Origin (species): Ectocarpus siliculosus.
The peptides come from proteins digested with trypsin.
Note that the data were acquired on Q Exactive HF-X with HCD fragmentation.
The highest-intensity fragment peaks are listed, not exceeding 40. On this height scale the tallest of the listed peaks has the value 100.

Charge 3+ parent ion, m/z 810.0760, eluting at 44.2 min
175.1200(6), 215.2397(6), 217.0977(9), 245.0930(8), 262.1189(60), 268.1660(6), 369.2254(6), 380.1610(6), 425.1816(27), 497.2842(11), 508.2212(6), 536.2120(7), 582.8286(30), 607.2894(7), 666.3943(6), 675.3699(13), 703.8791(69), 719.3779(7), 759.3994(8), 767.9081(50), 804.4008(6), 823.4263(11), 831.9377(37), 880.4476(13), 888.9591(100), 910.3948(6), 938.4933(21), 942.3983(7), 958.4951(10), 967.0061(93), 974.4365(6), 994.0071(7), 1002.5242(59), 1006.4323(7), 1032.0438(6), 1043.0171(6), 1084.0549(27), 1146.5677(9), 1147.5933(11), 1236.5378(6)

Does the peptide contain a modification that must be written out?
No.

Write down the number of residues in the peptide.
24 residues.

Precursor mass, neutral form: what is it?
2427.206 Da [(m/z − 1.00728) × 3].

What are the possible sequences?
FNYAGVNQQGGGAPGTSRPVTPPR 99%

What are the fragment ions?
- 175.12: y1
- 369.23: y3
- 666.39: y6
- 582.83: y11++
- 675.37: y14++
- 703.88: y15++
- 767.91: y16++
- 831.94: y17++
- 888.96: y18++
- 938.49: y19++
- 967.01: y20++
- 1002.52: y21++
- 1084.05: y22++
- 262.12: b2
- 425.18: b3
- 759.40: y16-NH3++
- 823.43: y17-NH3++
- 880.45: y18-NH3++
- 958.50: y20-NH3++
- 994.01: y21-NH3++
- 245.09: b2-NH3
- 536.21: b5-NH3
- 804.40: precursor-NH3+++

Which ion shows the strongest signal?
The identity of the m/z 888.9591 peak is y18++: the last 18 residues (NQQGGGAPGTSRPVTPPR), charge 2+.

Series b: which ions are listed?
b2 and b3.